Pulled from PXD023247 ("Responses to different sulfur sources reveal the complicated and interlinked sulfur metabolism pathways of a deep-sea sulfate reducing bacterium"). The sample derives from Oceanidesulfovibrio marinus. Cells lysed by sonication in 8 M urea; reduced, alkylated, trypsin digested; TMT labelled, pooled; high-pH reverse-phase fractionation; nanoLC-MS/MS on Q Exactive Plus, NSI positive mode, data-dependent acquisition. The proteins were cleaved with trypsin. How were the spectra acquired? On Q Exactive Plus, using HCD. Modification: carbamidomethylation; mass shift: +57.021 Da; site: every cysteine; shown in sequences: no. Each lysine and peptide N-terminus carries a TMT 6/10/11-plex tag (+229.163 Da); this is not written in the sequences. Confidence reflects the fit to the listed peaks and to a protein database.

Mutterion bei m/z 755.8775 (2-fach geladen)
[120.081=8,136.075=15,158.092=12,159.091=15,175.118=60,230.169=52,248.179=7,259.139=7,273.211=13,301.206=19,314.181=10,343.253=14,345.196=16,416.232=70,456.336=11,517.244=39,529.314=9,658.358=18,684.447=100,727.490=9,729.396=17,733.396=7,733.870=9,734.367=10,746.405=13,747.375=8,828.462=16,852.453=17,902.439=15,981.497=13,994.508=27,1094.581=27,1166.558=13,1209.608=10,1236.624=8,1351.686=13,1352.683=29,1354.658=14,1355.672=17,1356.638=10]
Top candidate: DGDVTGQWFTR (0.90)
Mods: only the fixed ones | Calculated monoisotopic mass: 1509.7415 Da | Mass error: -0.7 ppm | Explained intensity: 33% | Bonds covered: 4 of 10 | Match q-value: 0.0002 | From protein: Histone deacetylase (DQK91_07335, A0A6P1ZJ03) | Species: Oceanidesulfovibrio marinus
Annotation: 120.081 imm F | 158.092 y1-NH3 | 159.091 imm W | 175.118 y1 | 230.169 intact tag | 259.139 y2-NH3 | 345.196 b1 | 517.244 b3 | 902.439 b7 | 994.508 y8 | 1166.558 y10
Another precursor seems to contribute: ADIEAVTSYGVR [z=2] - 416.232 b2 | 529.314 b3 | 658.358 b4 | 729.396 b5 | 828.462 b6 | 852.453 y8 | 981.497 y9 | 1094.581 y10 | 1209.608 y11 | 1236.624 b10